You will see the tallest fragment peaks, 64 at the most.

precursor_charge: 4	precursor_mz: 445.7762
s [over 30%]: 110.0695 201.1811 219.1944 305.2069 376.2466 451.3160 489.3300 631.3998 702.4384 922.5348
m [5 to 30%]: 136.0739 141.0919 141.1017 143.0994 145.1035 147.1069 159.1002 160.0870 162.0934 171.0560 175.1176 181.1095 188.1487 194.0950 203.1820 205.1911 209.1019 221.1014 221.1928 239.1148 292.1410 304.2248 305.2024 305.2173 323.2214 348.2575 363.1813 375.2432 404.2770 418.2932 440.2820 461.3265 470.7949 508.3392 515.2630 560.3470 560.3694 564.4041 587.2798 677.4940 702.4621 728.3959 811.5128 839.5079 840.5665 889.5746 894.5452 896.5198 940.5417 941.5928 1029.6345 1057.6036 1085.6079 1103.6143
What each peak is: immonium H = 110.0695; immonium Y = 136.0739; int(AH-CO) = 181.1095; int(AH) = 209.1019; int(HT-H2O) = 221.1014; int(HT) = 239.1148; a(1) = 348.2575; b(1) = 376.2466; y(1) = 451.3160; b(2) = 489.3300; b(3) = 560.3694; y(2) = 564.4041; b(4) = 631.3998; y(3) = 677.4940; b(5) = 702.4384; b(6) = 839.5079; b(7)-H2O = 922.5348; b(7) = 940.5417; y(5) = 941.5928; b(8)-H2O = 1085.6079; b(8) = 1103.6143
Best candidate: [+304.2054]-AIAAAHTYLLK[+304.2054]
Conf.: very high
PTMs: an iTRAQ 8-plex tag on the N-terminus and an iTRAQ 8-plex tag on K11
Calculated mass: 1779.0868 Da
Mass error: -6.2 ppm
Share of listed intensity explained: 51%
Cleavages seen: 10 of 10
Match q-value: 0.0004
Organism: Mus musculus
Observed mass: 1779.076 Da
Residues the ladder does not order: none

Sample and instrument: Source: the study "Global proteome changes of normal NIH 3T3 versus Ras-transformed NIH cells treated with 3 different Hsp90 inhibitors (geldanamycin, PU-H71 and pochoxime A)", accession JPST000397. Taxonomy: Mus musculus. Peptides were generated by digestion with trypsin. The instrument was TripleTOF 5600.